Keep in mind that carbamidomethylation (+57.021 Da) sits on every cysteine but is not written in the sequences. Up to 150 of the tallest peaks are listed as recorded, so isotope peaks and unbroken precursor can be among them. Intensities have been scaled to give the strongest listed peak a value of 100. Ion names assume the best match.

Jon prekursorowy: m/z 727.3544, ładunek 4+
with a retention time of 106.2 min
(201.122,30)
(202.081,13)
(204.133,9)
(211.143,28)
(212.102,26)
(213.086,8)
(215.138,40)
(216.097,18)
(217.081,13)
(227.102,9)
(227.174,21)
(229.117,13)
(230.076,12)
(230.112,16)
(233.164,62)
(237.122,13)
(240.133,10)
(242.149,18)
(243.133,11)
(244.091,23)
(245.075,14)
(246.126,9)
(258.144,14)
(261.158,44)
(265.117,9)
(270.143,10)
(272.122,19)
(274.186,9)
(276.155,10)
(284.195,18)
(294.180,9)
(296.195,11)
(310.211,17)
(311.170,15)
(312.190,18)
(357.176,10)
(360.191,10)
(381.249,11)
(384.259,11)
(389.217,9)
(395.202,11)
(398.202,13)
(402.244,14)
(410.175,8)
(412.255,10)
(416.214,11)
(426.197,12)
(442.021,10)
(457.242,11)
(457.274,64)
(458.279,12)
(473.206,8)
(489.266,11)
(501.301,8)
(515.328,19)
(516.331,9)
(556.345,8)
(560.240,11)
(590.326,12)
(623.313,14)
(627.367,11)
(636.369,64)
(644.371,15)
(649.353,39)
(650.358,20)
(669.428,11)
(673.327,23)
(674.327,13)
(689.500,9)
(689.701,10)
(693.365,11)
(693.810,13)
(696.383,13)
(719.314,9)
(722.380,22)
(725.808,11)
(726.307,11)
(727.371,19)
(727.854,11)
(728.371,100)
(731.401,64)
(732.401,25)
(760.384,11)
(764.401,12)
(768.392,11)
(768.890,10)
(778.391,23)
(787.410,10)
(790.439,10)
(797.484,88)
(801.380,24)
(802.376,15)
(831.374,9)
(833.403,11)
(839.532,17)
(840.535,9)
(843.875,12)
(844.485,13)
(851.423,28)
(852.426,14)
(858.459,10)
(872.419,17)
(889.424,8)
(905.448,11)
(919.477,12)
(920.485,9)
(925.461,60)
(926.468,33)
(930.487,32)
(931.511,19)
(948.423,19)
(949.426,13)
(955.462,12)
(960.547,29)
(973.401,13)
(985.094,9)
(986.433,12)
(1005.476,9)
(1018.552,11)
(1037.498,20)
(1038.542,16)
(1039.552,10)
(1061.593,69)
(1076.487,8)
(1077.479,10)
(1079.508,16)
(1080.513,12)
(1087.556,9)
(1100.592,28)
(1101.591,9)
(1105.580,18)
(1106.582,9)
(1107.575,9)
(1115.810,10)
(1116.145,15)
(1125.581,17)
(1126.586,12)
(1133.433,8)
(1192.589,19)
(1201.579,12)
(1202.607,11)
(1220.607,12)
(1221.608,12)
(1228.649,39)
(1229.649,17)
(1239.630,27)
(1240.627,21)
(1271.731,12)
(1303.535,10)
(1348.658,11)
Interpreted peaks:
  274.186 y2
  402.244 y3
  473.206 b4
  515.328 y4
  516.331 y4 M+1
  560.240 b5
  644.371 y5
  673.327 b6
  674.327 b6 M+1
  731.401 y6
  732.401 y6 M+1
  801.380 b7
  844.485 y7
  872.419 b8
  931.511 y8
  955.462 b9-18
  1018.552 y9
  1079.508 b20-18^2
  1105.580 y10
  1106.582 y10 M+1
  1201.579 b11
  1220.607 y11
  1221.608 y11 M+1
  1348.658 y12
Sequence: SRNDSLQATLDQTQQDSSSLSELQVR
Assignment confidence: confident, 99%
Other candidates: -
PTMs: none; Elemental formula: C116H196N38O49; Theoretical neutral mass: 2905.4013 Da; Precursor mass error: -4.4 ppm; Matched intensity: 15%; From protein: Ribosome binding protein 1a (RRBP1, A0A671YV38); Protein positions: 561-586; Organism: Sparus aurata; Measured neutral mass: 2905.388 Da; Residues the ladder does not order: S1-D4, T9-D11, Q12-Q14, V25-R26

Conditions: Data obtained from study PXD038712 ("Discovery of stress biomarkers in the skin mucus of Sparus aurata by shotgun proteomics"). Taxon: Sparus aurata. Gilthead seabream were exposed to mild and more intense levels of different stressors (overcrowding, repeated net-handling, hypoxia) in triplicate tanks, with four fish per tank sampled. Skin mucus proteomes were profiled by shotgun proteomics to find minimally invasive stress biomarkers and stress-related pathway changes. The sample: material: skin mucus; treatment: hypoxia. Enzymatic digestion was performed using trypsin. The instrument in this experiment was Q Exactive.